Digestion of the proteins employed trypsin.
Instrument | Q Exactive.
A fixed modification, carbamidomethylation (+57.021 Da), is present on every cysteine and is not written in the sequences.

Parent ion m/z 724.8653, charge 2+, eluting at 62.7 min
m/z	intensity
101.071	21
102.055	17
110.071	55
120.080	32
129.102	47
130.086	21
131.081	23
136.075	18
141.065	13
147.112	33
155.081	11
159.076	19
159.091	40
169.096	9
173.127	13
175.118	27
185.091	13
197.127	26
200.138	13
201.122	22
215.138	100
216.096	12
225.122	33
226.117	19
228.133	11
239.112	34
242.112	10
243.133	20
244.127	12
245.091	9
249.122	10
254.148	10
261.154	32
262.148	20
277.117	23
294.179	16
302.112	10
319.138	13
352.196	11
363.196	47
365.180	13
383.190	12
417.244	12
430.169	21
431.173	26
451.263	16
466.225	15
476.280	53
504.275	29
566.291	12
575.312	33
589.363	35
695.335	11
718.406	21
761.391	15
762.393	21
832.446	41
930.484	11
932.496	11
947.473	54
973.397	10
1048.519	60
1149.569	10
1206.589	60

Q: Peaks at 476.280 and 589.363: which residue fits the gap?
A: The residue matching the gap of 113.083 is leucine or isoleucine (L/I), residue mass 113.084.

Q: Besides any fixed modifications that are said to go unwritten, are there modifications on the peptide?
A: None to report.

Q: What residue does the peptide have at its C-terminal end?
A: That is arginine (R).

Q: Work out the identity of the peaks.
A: 102.055 (a1), 131.081 (internal-GT-CO), 141.065 (internal-GT-H2O), 159.076 (internal-GT), 175.118 (y1), 215.138 (a2), 225.122 (b2-H2O), 243.133 (b2), 262.148 (y2), 363.196 (y3), 383.190 (b4-H2O), 476.280 (y4), 589.363 (y5), 718.406 (y6), 832.446 (y7), 947.473 (y8), 1048.519 (y9), 1149.569 (y10), 1206.589 (y11)

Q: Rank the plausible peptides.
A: ELGTTDNEILTSR, 99%

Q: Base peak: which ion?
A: The signal at m/z 215.138 corresponds to a2, namely the first 2 residues (EL), charge 1+, minus CO.

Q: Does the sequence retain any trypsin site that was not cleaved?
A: None present.